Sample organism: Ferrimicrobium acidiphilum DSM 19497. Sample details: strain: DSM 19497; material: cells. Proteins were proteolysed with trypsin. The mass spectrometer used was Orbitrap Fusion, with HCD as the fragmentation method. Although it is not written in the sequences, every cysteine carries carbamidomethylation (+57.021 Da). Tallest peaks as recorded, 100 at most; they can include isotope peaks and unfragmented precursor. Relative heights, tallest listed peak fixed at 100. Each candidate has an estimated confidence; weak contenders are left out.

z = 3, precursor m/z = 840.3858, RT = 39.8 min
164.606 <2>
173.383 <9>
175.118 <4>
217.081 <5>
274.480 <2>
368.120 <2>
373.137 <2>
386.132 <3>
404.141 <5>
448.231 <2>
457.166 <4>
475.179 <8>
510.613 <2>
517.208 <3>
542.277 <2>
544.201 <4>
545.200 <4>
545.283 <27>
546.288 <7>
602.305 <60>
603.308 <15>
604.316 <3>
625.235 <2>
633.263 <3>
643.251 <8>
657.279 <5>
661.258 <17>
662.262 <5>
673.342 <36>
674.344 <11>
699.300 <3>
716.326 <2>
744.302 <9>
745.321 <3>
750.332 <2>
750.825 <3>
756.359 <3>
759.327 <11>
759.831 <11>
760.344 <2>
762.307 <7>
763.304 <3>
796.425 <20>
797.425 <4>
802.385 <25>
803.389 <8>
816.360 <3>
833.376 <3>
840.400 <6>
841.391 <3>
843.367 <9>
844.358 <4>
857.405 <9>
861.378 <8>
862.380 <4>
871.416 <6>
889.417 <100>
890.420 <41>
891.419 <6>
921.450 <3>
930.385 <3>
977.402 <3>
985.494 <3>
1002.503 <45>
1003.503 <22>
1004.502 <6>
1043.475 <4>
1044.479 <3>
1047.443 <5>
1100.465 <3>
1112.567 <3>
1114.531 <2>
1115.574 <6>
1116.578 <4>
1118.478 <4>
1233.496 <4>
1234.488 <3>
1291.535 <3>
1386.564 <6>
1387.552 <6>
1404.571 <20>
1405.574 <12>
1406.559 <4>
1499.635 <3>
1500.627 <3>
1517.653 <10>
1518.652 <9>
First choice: GSSGDAWTVDAADGNLLSEAGPSWR, probability 99%
Modifications: none; Monoisotopic mass: 2518.1361 Da; Precursor error: -0.2 ppm; Share of listed intensity explained: 78%; Bond coverage: 17 of 24; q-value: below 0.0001; Organism: Ferrimicrobium acidiphilum
Marked peaks: 175.118 y1, 448.231 y3, 545.283 y4, 602.305 y5, 673.342 y6, 802.385 y7, 889.417 y8, 1002.503 y9, 404.141 b5, 475.179 b6, 661.258 b7, 762.307 b8, 861.378 b9, 1047.443 b11, 1118.478 b12, 1233.496 b13, 1404.571 b15, 1517.653 b16, 386.132 b5-18, 457.166 b6-18, 643.251 b7-18, 744.302 b8-18, 843.367 b9-18, 1100.465 b12-18, 1386.564 b15-18, 1387.552 b15-17, 1499.635 b16-18, 1500.627 b16-17, 633.263 a7, 833.376 a9, 217.081 SE internal, 373.137 DAAD internal, 546.288 y4 isotope, 603.308 y5 isotope, 604.316 y5 2nd isotope, 662.262 b7 isotope, 674.344 y6 isotope, 763.304 b8 isotope, 803.389 y7 isotope, 862.380 b9 isotope, 890.420 y8 isotope, 891.419 y8 2nd isotope, 1003.503 y9 isotope, 1004.502 y9 2nd isotope, 1405.574 b15 isotope, 1518.652 b16 isotope